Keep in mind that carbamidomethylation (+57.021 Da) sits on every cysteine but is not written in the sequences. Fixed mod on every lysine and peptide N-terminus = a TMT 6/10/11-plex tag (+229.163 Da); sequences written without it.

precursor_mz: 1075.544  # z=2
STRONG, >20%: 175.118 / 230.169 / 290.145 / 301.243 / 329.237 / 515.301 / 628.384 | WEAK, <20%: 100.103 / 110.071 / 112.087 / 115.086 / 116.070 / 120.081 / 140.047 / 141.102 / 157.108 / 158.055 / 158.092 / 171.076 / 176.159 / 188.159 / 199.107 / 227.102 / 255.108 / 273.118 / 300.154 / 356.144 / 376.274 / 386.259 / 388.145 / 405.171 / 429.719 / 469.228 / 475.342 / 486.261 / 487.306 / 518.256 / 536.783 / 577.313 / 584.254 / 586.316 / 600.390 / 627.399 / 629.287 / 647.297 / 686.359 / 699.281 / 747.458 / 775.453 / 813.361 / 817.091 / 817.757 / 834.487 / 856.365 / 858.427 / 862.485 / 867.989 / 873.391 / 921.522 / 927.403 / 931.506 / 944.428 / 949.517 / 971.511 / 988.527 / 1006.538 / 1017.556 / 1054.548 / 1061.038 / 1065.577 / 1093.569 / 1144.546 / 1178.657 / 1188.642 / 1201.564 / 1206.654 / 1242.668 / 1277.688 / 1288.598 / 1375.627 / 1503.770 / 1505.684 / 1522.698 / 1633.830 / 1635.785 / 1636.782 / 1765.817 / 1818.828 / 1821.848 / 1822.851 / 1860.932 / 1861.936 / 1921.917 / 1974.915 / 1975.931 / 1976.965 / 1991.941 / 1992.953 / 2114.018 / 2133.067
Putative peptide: VGEIFSSGSLAPEELDDR (99%)
Matched intensity: 79%; Backbone bonds with an ion: 16 of 17; Observed mass: 2149.073 Da; Order not shown by the fragments: P12-E13
Peak assignments:
y2: 290.145
y1: 175.118
whole tag: 230.169
b3: 515.301
a1: 301.243
b1: 329.237
b4: 628.384
b11: 1277.688
y7: 873.391
b5: 775.453
a3: 487.306
b9: 1093.569
b2: 386.259
y4: 518.256
b10: 1206.654
y5: 647.297
int(PEE): 356.144
y13: 1375.627
a4: 600.390
b6: 862.485
y14: 1522.698
y8: 944.428
imm(R-NH3): 112.087
int(PE): 227.102
y2-NH3: 273.118
y1-NH3: 158.092
y11: 1201.564
y12: 1288.598
b7: 949.517
a5: 747.458
y3: 405.171
b8: 1006.538
y7-NH3: 856.365
y17: 1821.848
b10-H2O: 1188.642
y3-NH3: 388.145
int(PEELD): 584.254
a9: 1065.577
a10: 1178.657
y15: 1635.785
int(PEEL): 469.228
int(PEELDD): 699.281
y1-H2O: 157.108
int(PE-CO): 199.107
imm(F): 120.081
a6: 834.487
y10: 1144.546
b8-H2O: 988.527
int(GEI): 300.154
y5-H2O: 629.287
b16: 1860.932
y8-NH3: 927.403
a7: 921.522
b7-H2O: 931.506

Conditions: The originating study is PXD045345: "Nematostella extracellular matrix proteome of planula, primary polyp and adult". The sample analysed here came from Nematostella vectensis. Conditions of this sample: material: decellularized mesoglea (extracellular matrix). The peptides come from proteins digested with trypsin. Analysis was carried out on Q Exactive.